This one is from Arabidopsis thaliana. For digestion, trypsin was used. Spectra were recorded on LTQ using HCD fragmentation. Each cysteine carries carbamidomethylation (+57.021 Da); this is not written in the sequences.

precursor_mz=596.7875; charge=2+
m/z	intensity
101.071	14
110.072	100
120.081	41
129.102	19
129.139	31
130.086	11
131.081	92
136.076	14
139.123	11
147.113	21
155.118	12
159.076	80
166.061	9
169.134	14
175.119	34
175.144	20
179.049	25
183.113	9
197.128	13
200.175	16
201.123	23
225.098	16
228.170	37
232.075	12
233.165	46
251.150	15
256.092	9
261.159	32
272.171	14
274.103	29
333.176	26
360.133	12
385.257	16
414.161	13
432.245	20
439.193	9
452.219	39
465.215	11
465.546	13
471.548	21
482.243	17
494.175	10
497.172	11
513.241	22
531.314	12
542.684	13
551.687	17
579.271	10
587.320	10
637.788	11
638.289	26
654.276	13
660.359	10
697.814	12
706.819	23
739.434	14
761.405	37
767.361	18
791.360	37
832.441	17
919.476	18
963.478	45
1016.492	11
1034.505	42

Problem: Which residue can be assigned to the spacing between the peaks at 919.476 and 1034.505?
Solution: They sit 115.029 apart, and that matches aspartate (D) (residue mass 115.027).

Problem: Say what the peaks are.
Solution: 147.113 -> y1 +K, 333.176 -> y3 +GE, 432.245 -> y4 +V, 531.314 -> y5 +V, 660.359 -> y6 +E, 761.405 -> y7 +T, 832.441 -> y8 +A, 919.476 -> y9 +S, 1034.505 -> y10 +D, 159.076 -> b2 +SA, 274.103 -> b3 +D, 129.102 -> y1-H2O, 130.086 -> y1-NH3, 1016.492 -> y10-H2O, 256.092 -> b3-H2O, 414.161 -> b5-H2O, 131.081 -> a2

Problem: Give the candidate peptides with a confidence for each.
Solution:
#1 SADSATEVVGEK	0.99

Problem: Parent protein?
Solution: Protein disulfide isomerase-like 1-2 (PDIL1-2, Q9SRG3), residues 148 to 159 (shared; other genes: 1).

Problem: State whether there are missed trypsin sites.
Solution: Missed cleavages: none.

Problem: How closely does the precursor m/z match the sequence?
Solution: A theoretical m/z of 596.7882 puts the error at -1.2 ppm.

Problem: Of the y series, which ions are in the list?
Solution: y1, y3, y4, y5, y6, y7, y8, y9 and y10.